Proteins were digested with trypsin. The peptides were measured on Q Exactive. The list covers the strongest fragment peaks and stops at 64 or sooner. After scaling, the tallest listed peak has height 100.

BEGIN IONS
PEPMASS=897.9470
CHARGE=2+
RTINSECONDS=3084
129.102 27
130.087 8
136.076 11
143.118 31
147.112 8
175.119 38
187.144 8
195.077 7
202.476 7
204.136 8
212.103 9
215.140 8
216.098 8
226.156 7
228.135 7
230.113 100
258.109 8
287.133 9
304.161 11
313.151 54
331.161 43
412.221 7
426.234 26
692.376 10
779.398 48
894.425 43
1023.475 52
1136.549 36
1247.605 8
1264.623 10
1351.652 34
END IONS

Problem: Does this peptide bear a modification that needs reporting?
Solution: Yes (deamidation on N9).

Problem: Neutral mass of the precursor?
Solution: The calculation (m/z − 1.00728) × 2 returns 1793.879 Da.

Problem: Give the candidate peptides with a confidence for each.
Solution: TQTLSQLEN(deam)SGAFIER (confidence 99%)

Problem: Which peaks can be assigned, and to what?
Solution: 230.113 = b2, 313.151 = b3-H2O, 1023.475 = y9, 779.398 = y7, 331.161 = b3, 894.425 = y8, 175.119 = y1, 1136.549 = y10, 1351.652 = y12, 426.234 = b4-H2O, 304.161 = y2, 692.376 = y6, 1264.623 = y11, 212.103 = b2-H2O, 287.133 = y2-NH3, 216.098 = int. SQ, 1247.605 = y11-NH3, 187.144 = int. TL-CO, 215.140 = int. TL

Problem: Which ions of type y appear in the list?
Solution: y1, y2, y6, y7, y8, y9, y10, y11 and y12.

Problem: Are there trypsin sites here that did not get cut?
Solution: No site was missed.

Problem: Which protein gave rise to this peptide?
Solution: Glycine dehydrogenase (decarboxylating) (gcvP, Q8XD33), residues 2 to 17.